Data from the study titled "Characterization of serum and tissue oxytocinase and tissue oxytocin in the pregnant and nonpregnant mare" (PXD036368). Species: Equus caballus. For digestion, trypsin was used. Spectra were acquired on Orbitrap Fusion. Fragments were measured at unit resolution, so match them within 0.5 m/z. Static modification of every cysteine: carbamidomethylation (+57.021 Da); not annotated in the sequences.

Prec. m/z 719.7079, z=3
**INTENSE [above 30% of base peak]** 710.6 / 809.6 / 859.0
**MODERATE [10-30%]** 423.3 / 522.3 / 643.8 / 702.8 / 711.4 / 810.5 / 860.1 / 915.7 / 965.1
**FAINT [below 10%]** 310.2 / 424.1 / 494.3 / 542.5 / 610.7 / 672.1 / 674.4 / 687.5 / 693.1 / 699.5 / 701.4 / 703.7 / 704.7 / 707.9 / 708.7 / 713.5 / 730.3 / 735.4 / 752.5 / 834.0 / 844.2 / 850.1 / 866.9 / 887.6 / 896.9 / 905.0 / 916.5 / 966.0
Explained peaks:
809.6 y14^2
859.0 y15^2
702.8 y12^2
915.7 y16^2
965.1 y17^2
522.3 b5-18
423.3 b4-18
643.8 y17^3
752.5 y13^2
735.4 b7-18
310.2 b3-18
424.1 b4-18 isotope
Hits: {"EVVLVNVPEAQEEM[+15.9949]KEVAK": 0.90}
Precursor mass error: -0.7 ppm
Matched intensity: 58%
Neutral mass: 2156.102 Da
Order not fixed by the main ion series: E1-V2, P8-K19